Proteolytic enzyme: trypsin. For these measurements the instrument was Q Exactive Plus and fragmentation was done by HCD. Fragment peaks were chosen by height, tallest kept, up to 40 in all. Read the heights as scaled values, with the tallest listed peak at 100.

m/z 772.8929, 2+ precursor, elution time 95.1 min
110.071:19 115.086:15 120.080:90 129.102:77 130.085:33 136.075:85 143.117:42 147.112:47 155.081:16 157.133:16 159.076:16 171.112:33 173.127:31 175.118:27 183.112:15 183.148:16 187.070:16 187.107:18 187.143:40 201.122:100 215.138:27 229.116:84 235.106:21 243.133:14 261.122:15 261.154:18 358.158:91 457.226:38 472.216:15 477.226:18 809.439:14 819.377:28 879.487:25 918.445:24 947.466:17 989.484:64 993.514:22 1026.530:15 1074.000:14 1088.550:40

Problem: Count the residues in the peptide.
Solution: It contains 14 residues.

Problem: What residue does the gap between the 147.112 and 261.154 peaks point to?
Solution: With a residue mass of 114.043, asparagine (N) matches the gap of 114.042.

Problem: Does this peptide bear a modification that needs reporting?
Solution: No, none to report.

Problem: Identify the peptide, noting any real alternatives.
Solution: DIEVVAVNDLTDNK
Confidence: 99%

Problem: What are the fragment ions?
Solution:
ion	m/z
y1	147.112
y2	261.154
y4	477.226
y7	819.377
y8	918.445
y9	989.484
y10	1088.550
b2	229.116
b3	358.158
b4	457.226
y1-18	129.102
y1-17	130.085
a2	201.122
VA-28 internal	143.117
VA internal	171.112
LT-28 internal	187.143
LT internal	215.138
IE internal	243.133

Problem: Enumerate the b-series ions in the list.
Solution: b2, b3 and b4.

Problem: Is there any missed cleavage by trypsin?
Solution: No missed cleavages.

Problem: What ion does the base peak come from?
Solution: Ion a2 is the peak at m/z 201.122: the first 2 residues (DI), charge 1+, minus CO.

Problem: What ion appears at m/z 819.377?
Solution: The peak at m/z 819.377 is the ion y7, which here means the last 7 residues (NDLTDNK), charge 1+.